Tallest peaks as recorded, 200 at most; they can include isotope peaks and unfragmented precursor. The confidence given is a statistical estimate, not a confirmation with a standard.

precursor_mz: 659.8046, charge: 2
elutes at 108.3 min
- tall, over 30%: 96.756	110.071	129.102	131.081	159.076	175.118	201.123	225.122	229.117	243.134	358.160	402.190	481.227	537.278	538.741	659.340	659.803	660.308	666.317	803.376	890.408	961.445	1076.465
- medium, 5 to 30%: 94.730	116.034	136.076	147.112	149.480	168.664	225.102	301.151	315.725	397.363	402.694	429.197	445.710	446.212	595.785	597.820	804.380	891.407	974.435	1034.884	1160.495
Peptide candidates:
1. [Acetyl]-SIDASHESQFR (confident, 99%)
PTMs: acetylation on the N-terminus
Monoisotopic mass: 1317.5949 Da
Precursor error: -0.2 ppm
Backbone bonds with an ion: 7 of 10
From protein: EF-hand domain-containing protein (TRIADDRAFT_58829, B3S3S5)
Residues: 2-12
Order not shown by the fragments: S1-I2, S8-F10
Assignments: int AS-CO at 131.081, y7 at 890.408, b3 at 358.160, imm(H) at 110.071, prec++ at 659.803, b2-H2O at 225.122, y5 at 666.317, y6 at 803.376, y4 at 537.278, y8 at 961.445, y1 at 175.118, prec++ iso1 at 660.308, int ID at 229.117, int ID-CO at 201.123, y9 at 1076.465, y8++ at 481.227, y6++ at 402.190, int AS at 159.076, b2 at 243.134, y9++ at 538.741, y7++ at 445.710, b4 at 429.197, y6++ iso1 at 402.694, y6 iso1 at 804.380, y7 iso1 at 891.407, y7++ iso1 at 446.212

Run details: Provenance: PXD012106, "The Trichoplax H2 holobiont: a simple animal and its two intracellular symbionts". This sample is of Trichoplax sp. H2 origin. Experimental condition: material: whole animals. The proteins had been digested by trypsin. Fragmentation: HCD; instrument: Q Exactive.